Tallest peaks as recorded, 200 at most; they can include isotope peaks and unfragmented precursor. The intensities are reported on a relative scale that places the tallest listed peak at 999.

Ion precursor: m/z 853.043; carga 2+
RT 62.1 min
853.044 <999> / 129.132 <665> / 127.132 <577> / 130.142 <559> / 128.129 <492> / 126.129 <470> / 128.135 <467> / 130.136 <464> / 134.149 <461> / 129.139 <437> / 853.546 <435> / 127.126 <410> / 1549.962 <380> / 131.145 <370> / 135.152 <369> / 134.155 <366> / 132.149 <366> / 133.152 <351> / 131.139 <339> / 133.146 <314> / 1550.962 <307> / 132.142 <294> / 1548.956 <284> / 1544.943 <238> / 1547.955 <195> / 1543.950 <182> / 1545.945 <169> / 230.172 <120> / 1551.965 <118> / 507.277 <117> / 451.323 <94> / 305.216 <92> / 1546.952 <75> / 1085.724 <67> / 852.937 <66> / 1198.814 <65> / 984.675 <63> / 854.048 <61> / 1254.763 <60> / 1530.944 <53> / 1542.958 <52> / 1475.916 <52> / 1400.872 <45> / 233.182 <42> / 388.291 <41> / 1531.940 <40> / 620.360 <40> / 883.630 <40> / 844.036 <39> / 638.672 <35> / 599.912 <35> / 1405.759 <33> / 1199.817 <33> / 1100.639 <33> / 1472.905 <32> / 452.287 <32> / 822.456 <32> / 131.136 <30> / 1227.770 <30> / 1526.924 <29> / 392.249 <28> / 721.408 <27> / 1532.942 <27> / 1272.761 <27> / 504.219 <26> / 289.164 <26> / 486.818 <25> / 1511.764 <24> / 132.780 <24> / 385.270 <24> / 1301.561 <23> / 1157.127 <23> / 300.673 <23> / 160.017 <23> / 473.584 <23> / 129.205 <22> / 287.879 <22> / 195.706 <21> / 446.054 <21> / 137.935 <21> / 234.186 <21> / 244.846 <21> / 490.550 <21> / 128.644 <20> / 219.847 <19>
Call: [+304.2071]-SDLTTK[+304.2071]K[+304.2071]
ID confidence: 99%
Formula: C57[13C]21H136N12[15N]6O22 | Calculated mass: 1704.0603 Da | Bonds covered: 6 of 6 | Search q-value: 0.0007 | Protein: Ras-related protein Rab-1B (Rab1b, Q9D1G1) | Location: 123-129 | Species: Mus musculus | Neutral mass: 1704.071 Da
Marked peaks: 126.13 reporter ion; 127.13 reporter ion; 127.13 reporter ion; 128.13 reporter ion; 128.14 reporter ion; 129.13 reporter ion; 129.14 reporter ion; 130.14 reporter ion; 130.14 reporter ion; 131.14 reporter ion; 131.14 reporter ion; 131.15 reporter ion; 132.14 reporter ion; 132.15 reporter ion; 133.15 reporter ion; 133.15 reporter ion; 134.15 reporter ion; 134.16 reporter ion; 135.15 reporter ion; 305.22 cleaved tag; 392.25 b1; 451.32 y1; 507.28 b2; 599.91 y5++; 620.36 b3; 721.41 b4; 822.46 b5; 844.04 precursor-H2O++; 853.04 precursor++; 853.55 precursor++ isotope; 854.05 precursor++ 2nd isotope; 883.63 y2; 984.68 y3; 1085.72 y4; 1198.81 y5; 1199.82 y5 isotope; 1254.76 b6

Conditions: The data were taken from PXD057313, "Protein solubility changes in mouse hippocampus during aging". organism=Mus musculus. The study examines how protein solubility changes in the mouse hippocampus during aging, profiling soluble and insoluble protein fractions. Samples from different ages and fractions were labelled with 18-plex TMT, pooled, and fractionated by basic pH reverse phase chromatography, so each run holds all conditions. Sample details: run type: fraction series; material: hippocampus; fraction: 7. Digestion protease: trypsin. Acquired on Orbitrap Exploris 480 with HCD.